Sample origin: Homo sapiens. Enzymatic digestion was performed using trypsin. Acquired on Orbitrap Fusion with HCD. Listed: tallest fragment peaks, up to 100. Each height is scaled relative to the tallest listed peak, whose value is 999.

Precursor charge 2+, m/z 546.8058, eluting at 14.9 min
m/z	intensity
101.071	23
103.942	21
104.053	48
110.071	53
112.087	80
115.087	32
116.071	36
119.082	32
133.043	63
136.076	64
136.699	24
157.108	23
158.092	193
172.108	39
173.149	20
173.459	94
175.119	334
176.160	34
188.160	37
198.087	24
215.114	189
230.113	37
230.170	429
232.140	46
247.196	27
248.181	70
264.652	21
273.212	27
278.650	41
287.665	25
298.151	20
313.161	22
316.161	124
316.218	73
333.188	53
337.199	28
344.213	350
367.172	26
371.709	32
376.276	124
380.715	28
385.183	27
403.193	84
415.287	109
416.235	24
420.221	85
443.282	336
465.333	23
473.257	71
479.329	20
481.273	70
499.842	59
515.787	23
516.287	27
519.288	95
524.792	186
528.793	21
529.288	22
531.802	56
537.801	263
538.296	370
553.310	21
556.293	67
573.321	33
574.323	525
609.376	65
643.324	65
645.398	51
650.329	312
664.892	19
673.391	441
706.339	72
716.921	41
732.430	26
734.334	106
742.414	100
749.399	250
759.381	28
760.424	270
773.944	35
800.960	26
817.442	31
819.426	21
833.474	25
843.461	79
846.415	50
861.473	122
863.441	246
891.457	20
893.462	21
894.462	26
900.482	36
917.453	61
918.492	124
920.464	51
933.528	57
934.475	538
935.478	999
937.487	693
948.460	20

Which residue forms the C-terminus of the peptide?
Arginine [R].

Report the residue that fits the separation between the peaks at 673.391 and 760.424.
Delta = 87.033; match: serine (S) (residue mass 87.032).

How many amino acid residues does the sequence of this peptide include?
8 residues long.

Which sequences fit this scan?
(tmt)-NVMVSTGR
Chance of being right: 99%
Runners-up: nothing close

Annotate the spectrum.
104.053: imm M
112.087: imm R-NH3
157.108: y1-H2O
158.092: y1-NH3
175.119: y1
215.114: y2-NH3
230.170: whole tag
232.140: y2
316.161: y3-NH3
316.218: a1
333.188: y3
344.213: b1
403.193: y4-NH3
415.287: a2
420.221: y4
443.282: b2
519.288: y5
537.801: p-H2O++
538.296: p-NH3++
574.323: b3
645.398: a4
650.329: y6
673.391: b4
732.430: a5
742.414: b5-H2O
749.399: y7
760.424: b5
833.474: a6
843.461: b6-H2O
861.473: b6
900.482: b7-H2O
918.492: b7

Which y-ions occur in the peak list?
y1, y2, y3, y4, y5, y6 and y7.